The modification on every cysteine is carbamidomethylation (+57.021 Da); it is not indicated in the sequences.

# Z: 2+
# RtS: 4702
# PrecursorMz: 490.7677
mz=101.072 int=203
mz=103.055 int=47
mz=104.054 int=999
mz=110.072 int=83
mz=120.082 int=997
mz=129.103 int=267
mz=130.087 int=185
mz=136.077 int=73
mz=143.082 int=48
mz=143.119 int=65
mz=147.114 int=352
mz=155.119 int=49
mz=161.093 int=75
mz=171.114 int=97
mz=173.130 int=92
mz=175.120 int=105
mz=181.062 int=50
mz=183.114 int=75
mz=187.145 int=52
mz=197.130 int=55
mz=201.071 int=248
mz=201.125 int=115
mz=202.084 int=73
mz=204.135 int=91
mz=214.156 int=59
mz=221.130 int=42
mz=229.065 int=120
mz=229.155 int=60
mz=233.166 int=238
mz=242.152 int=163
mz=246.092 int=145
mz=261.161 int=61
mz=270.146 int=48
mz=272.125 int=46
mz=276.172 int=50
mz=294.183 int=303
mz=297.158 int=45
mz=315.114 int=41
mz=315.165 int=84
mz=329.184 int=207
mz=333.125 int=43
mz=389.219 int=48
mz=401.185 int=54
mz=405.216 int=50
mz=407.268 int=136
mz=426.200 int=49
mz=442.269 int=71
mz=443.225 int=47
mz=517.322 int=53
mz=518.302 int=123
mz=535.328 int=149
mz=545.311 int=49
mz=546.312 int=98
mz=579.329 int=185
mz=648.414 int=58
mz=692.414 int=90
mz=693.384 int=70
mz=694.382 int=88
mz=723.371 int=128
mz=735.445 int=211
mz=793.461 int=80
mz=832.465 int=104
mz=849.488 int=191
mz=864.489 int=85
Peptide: MNSIQLFK [firm, 99%]
PTMs: none
Elemental formula: C44H73N11O12S
Calculated monoisotopic mass: 979.5161 Da
Intensity explained: 70%
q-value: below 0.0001
Source protein: Uncharacterized protein (CAALFM_C602530CA, Q5AC28)
Protein positions: 117-124
Protein's organism: Candida albicans
Measured neutral mass: 979.521 Da
Annotation: 147.114: y(1) +K, 294.183: y(2) +F, 407.268: y(3) +L, 535.328: y(4) +Q, 648.414: y(5) +I, 735.445: y(6) +S, 849.488: y(7) +N, 246.092: b(2) +MN, 333.125: b(3) +S, 129.103: y(1)-H2O, 130.087: y(1)-NH3, 276.172: y(2)-H2O, 518.302: y(4)-NH3, 832.465: y(7)-NH3, 229.065: b(2)-NH3, 315.114: b(3)-H2O, 173.130: SI-CO internal, 183.114: SI-H2O internal, 201.125: SI internal, 202.084: NS internal, 214.156: IQ-CO internal, 233.166: LF-CO internal, 242.152: IQ internal, 261.161: LF internal, 329.184: SIQ internal, 389.219: QLF internal, 442.269: SIQL internal, 443.225: NSIQ internal, 101.072: imm(Q), 104.054: imm(M), 120.082: imm(F)

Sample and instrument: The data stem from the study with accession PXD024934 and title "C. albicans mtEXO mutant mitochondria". Species sampled: Candida albicans. Sample details: material: isolated mitochondria; extract: FASP trypsin digest. Proteolysis was carried out with trypsin. The spectra come from LTQ Orbitrap Elite, and fragmentation was by HCD.